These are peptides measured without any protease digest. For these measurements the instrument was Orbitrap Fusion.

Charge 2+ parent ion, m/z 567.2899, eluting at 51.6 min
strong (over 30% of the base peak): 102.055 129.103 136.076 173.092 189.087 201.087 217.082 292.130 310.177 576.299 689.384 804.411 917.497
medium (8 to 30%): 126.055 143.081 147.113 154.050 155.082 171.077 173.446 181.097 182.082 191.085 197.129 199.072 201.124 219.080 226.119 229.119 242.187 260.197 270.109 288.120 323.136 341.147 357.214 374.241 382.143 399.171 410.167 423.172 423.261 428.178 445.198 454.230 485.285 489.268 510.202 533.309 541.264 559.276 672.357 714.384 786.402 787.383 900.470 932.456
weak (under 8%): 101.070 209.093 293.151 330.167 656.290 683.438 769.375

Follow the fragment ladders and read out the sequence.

The precursor ion (m/z 567.2899, charge 2+) has a neutral mass of 1132.565 Da.

y series, reading in from the C-terminus, initial value water plus a proton (19.018):
y2 260.197: +241.179 = maybe K + L/I; order not shown
y3 374.241: +114.044 = N
y4 489.268: +115.027 = D
y5 576.299: +87.031 = S
y6 689.384: +113.085 = L/I
y7 804.411: +115.027 = D
y8 917.497: +113.086 = L/I
Last y ion to whole peptide (MH+): 216.08 = maybe C + L/I, or D + T, or E + S; order not shown

In the b series, reading runs from the N-terminus and begins at a proton (1.007):
b2 217.082: +216.075 = maybe C + L/I, or D + T, or E + S; order not shown
b3 330.167: +113.085 = L/I
b4 445.198: +115.031 = D

These singly charged ions give only part of the sequence: (216.075 Da)LDLSDN(241.179 Da). Mass does not tell L from I, so L stands for either.

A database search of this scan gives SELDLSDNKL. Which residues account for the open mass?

SE accounts for the 216.075 gap (calc. 216.075).
KL accounts for the 241.179 gap (calc. 241.179).
Calculated mass 1132.561 Da; observed 1132.565 Da.

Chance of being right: 0.99
Peak identities: Imm-E 102.055, a2 189.087, b2-H2O 199.072, b2 217.082, y2-H2O 242.187, y2 260.197, b3 330.167, y3-NH3 357.214, y3 374.241, b4 445.198, y4 489.268, y5-NH3 559.276, y5 576.299, y6-NH3 672.357, y6 689.384, y7-H2O 786.402, y7-NH3 787.383, y7 804.411, y8-NH3 900.470, y8 917.497
Likely co-fragmented peptide: AESMYQIKY [z=2] - y1 182.082, b2 201.087, b3 288.120, y2 310.177, y3 423.261, y5 714.384, y7 932.456